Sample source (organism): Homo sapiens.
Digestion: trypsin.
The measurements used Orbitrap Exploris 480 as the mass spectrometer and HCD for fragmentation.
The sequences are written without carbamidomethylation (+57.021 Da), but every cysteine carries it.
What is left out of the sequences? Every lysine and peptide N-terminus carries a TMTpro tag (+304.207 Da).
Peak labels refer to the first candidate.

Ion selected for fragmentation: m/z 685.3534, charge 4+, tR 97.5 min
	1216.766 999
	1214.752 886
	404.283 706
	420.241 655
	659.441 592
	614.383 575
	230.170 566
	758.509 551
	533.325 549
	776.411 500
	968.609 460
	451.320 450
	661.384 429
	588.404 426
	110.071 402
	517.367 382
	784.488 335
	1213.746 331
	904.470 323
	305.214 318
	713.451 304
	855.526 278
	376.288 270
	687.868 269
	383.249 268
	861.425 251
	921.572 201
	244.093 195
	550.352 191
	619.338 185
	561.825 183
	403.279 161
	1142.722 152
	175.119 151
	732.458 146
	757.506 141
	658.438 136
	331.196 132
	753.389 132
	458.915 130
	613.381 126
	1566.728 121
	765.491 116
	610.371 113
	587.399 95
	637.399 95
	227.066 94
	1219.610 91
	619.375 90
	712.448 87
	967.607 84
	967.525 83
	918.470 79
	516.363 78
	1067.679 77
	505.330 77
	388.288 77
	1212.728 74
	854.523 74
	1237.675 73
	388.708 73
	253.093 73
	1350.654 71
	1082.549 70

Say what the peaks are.
420.241  b1
533.325  b2
776.411  b4
661.384  b3
110.071  imm. H
904.470  b5
305.214  cleaved tag
687.868  y9^2
383.249  y4^2
861.425  y12^2
619.338  y8^2
561.825  y7^2
175.119  y1
753.389  y10^2
458.915  y9^3
765.491  y4
505.330  a2
1237.675  y8

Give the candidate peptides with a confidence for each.
DLQDQLSEMHDELDSAKR, firm